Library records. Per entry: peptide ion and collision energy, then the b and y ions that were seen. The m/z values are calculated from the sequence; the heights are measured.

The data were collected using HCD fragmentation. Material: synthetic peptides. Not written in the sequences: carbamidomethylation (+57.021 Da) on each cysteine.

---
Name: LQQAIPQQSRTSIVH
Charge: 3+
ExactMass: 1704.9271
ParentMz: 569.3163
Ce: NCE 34
Mz: [156.077, 242.150, 255.145, 368.229, 370.208, 441.246, 464.254, 528.283, 554.330, 556.309, 576.810, 633.352, 668.870, 712.410, 732.900, 799.442, 927.501, 1055.559, 1152.612, 1265.696]
relInt: [1.00, 0.37, 0.19, 0.02, 0.09, 0.08, 0.01, 0.05, 0.01, 0.01, 0.95, 0.09, 0.05, 0.01, 0.05, 0.04, 0.08, 0.05, 0.53, 0.03]
ann: ["y1", "b2", "y2", "y3", "b3", "b4", "y8^2+", "y9^2+", "b5", "y5", "y10^2+", "y11^2+", "y12^2+", "y6", "y13^2+", "y7", "y8", "y9", "y10", "y11"]

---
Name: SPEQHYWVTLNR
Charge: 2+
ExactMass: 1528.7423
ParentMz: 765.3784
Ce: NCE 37
Mz: [175.119, 185.092, 289.162, 314.135, 402.246, 442.193, 503.294, 544.785, 579.252, 602.362, 788.441, 951.505, 1088.564, 1216.622, 1345.665]
relInt: [0.42, 0.30, 0.05, 0.24, 0.08, 0.05, 0.27, 0.05, 0.07, 0.31, 0.80, 1.00, 0.53, 0.14, 0.16]
ann: ["y1", "b2", "y2", "b3", "y3", "b4", "y4", "y8^2+", "b5", "y5", "y6", "y7", "y8", "y9", "y10"]

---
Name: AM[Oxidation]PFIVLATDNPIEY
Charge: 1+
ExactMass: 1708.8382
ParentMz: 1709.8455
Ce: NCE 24
Mz: [463.201, 521.261, 576.285, 635.304, 675.353, 788.438, 851.378, 859.475, 922.415, 960.522, 1035.499, 1075.549, 1134.568, 1189.592, 1247.652, 1286.645, 1399.729, 1491.773, 1528.772]
relInt: [0.04, 0.09, 0.13, 0.05, 0.28, 0.44, 0.06, 0.77, 0.26, 0.32, 0.28, 0.36, 0.13, 1.00, 0.03, 0.09, 0.24, 0.19, 0.49]
ann: ["b4", "y4", "b5", "y5", "b6", "b7", "y7", "b8", "y8", "b9", "y9", "b10", "y10", "b11", "y11", "b12", "b13", "y13", "b14"]

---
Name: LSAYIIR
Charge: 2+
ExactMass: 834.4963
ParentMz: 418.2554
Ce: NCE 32
Mz: [175.119, 201.123, 288.203, 401.287, 435.224, 548.308, 564.350, 635.388, 722.420]
relInt: [0.19, 0.20, 0.08, 0.18, 0.04, 0.02, 0.36, 0.75, 1.00]
ann: ["y1", "b2", "y2", "y3", "b4", "b5", "y4", "y5", "y6"]

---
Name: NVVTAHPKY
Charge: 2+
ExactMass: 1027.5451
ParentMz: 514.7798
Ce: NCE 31
Mz: [182.081, 214.119, 313.187, 358.690, 407.229, 408.224, 414.235, 457.758, 485.272, 544.288, 615.325, 622.331, 716.373, 815.441, 914.509]
relInt: [0.13, 0.68, 0.16, 0.02, 0.35, 0.13, 0.02, 0.04, 0.02, 0.09, 0.09, 0.03, 0.45, 1.00, 0.01]
ann: ["y1", "b2", "b3", "y6^2+", "y3", "y7^2+", "b4", "y8^2+", "b5", "y4", "y5", "b6", "y6", "y7", "y8"]

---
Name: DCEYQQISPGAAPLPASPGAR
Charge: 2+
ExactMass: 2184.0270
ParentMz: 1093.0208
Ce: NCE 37
Mz: [175.119, 246.156, 276.065, 303.178, 400.230, 405.107, 487.262, 558.299, 568.171, 655.352, 696.229, 768.436, 824.288, 865.489, 936.526, 937.372, 1007.563, 1064.585, 1161.637, 1248.670, 1361.754, 1489.812, 1617.871]
relInt: [0.12, 0.01, 0.36, 0.02, 0.40, 0.66, 0.14, 0.03, 0.20, 0.61, 0.09, 0.03, 0.10, 0.56, 0.26, 0.02, 0.06, 0.13, 1.00, 0.85, 0.22, 0.09, 0.02]
ann: ["y1", "y2", "b2", "y3", "y4", "b3", "y5", "y6", "b4", "y7", "b5", "y8", "b6", "y9", "y10", "b7", "y11", "y12", "y13", "y14", "y15", "y16", "y17"]

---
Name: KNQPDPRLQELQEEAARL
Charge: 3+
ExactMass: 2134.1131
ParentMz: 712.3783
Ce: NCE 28
Mz: [243.145, 371.204, 430.277, 583.283, 688.362, 776.926, 816.421, 882.966, 946.995, 1004.016]
relInt: [0.01, 0.04, 0.01, 0.24, 0.01, 1.00, 0.01, 0.07, 0.03, 0.08]
ann: ["b2", "b3", "y4", "b5", "y6", "y13^2+", "y7", "y15^2+", "y16^2+", "y17^2+"]